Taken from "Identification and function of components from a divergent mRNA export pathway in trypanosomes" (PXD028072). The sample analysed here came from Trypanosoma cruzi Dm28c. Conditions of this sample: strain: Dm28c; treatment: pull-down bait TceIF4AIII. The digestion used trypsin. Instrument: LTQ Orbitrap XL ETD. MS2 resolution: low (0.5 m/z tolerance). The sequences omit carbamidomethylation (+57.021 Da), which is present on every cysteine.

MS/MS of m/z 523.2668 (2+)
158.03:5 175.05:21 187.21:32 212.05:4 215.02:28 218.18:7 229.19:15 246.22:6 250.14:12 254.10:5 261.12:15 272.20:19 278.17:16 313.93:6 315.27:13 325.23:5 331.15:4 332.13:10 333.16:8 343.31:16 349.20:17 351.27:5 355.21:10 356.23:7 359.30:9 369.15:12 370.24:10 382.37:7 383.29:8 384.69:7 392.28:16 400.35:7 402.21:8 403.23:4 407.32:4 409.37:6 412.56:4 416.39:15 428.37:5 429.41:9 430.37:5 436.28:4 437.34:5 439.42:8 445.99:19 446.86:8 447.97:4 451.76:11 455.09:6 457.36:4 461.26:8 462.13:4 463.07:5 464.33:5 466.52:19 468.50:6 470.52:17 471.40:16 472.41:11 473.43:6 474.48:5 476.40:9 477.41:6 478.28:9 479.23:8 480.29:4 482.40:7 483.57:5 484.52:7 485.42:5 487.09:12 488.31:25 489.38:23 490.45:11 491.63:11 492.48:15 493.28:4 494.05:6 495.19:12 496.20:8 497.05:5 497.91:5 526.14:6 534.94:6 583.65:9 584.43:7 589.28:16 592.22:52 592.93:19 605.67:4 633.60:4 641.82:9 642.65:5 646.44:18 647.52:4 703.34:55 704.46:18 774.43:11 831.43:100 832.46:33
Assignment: TLGAGGAGGAGEK, very strong
Chemical formula: C42H72N14O17; Precursor error: -0.9 ppm; Explained intensity: 32%; Bond coverage: 7 of 12; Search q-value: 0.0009
Ions assigned:
  187.21 a2
  254.10 b3-18
  272.20 b3
  325.23 b4-18
  333.16 y3
  343.31 b4
  400.35 b5
  416.39 y11^2
  457.36 b6
  461.26 y5
  589.28 y7
  646.44 y8
  647.52 y8 iso1
  703.34 y9
  704.46 y9 iso1
  774.43 y10
  831.43 y11
  832.46 y11 iso1